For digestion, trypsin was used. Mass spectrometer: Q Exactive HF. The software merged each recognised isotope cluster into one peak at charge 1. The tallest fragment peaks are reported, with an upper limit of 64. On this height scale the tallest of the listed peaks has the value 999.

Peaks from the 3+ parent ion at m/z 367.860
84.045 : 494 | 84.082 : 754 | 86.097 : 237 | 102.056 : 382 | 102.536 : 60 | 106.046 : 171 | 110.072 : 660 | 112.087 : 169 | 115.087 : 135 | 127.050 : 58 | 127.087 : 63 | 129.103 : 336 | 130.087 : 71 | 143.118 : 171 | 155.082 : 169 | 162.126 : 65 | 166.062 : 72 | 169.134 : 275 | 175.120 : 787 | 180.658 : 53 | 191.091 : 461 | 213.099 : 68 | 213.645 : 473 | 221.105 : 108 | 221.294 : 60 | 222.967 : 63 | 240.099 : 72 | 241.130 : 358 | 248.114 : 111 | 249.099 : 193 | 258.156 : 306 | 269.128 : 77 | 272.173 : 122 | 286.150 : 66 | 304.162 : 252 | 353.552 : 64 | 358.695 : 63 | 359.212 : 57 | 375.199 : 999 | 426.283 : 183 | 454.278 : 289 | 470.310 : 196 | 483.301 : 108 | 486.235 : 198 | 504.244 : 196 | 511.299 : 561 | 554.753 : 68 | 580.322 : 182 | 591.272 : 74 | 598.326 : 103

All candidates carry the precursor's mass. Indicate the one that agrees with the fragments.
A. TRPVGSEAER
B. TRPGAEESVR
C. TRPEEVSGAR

Candidate A, TRPVGSEAER. The number of matched b and y ions is 9 for A, 2 for B and 2 for C.

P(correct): 99%
Assignments: 175.120 -> y1; 304.162 -> y2; 375.199 -> y3; 504.244 -> y4; 591.272 -> y5; 258.156 -> b2; 454.278 -> b4; 511.299 -> b5; 598.326 -> b6; 286.150 -> y2-H2O; 486.235 -> y4-H2O; 241.130 -> b2-NH3; 580.322 -> b6-H2O; 426.283 -> a4; 483.301 -> a5; 84.045 -> imm. E-H2O; 102.056 -> imm. E; 112.087 -> imm. R-NH3